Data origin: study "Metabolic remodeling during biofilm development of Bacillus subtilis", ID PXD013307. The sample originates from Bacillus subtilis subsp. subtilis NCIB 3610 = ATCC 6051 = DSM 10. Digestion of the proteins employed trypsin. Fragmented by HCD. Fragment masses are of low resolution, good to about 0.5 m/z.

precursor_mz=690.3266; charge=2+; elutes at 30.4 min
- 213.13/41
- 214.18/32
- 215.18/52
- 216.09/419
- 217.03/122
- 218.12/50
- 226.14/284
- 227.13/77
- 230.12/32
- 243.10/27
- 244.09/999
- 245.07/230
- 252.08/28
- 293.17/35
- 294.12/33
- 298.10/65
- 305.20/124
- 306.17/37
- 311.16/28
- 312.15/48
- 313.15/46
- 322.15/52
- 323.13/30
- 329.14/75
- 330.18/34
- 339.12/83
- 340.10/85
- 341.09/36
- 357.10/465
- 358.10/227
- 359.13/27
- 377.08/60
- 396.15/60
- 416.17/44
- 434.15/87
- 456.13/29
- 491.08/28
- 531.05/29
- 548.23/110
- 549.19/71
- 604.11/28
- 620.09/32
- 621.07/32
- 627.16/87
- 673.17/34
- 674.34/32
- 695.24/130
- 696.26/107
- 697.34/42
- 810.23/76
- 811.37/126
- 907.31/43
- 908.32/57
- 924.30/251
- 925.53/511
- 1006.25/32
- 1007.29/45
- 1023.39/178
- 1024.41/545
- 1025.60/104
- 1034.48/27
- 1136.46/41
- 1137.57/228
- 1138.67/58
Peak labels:
y2	218.12
y3	305.20
y4	434.15
y5	548.23
y6	695.24
y7	810.23
y8	924.30
y9	1023.39
y10	1136.46
b2	244.09
b3	357.10
b4	456.13
y4-H2O	416.17
y8-NH3	907.31
b2-H2O	226.14
b3-H2O	339.12
b3-NH3	340.10
a2	216.09
a3	329.14
Putative IDs:
#1 NEIVNDFNESAK (prob. 0.99)
Modified residues: none; Theoretical neutral mass: 1378.6365 Da; Precursor mass error: +1.6 ppm; Share of listed intensity explained: 49%; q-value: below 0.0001; Source protein: Uncharacterized lipoprotein YcdA (ycdA, O34538); Position in protein: 203-214; Residues whose order the peaks leave open: N1-E2, A11-K12